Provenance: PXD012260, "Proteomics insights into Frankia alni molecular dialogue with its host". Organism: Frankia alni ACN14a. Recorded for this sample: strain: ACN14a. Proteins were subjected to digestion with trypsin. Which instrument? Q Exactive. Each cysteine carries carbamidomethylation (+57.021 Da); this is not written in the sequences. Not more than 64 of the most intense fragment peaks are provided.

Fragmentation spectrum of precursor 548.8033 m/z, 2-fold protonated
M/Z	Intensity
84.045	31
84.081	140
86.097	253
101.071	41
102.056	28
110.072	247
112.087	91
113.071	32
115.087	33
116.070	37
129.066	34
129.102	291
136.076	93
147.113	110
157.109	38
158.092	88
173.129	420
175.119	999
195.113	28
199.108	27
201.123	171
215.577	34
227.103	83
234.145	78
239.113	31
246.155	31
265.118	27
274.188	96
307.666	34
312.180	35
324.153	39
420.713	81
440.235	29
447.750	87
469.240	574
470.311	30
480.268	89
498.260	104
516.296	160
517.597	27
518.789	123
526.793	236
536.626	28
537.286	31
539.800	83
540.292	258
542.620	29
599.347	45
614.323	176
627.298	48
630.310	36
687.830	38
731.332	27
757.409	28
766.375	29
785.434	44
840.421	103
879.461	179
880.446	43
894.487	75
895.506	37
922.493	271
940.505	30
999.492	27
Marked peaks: 175.119 y1 +R, 312.180 y2 +H, 498.260 y3 +W, 627.298 y4 +E, 201.123 b2 +TV, 470.311 b4 +LR, 599.347 b5 +E, 785.434 b6 +W, 922.493 b7 +H, 157.109 y1-H2O, 158.092 y1-NH3, 766.375 y5-NH3, 879.461 y6-NH3, 440.235 y6-NH3^2+, 173.129 a2, 539.800 parent-H2O^2+, 540.292 parent-NH3^2+, 84.045 immonium E-H2O, 86.097 immonium L/I, 102.056 immonium E, 110.072 immonium H, 112.087 immonium R-NH3
Match: TVLREWHR
Confidence: 0.99
Next best: n/a
Elemental formula: C49H77N17O12
Calculated mass: 1095.5938 Da
Precursor mass error: -1.6 ppm
Matched intensity: 51%
Protein match: Camphor 5-monooxygenase (P450cam) (FRAAL3826, Q0RJ44)
Position in protein: 371-378
Taxon: Frankia alni
Observed mass: 1095.592 Da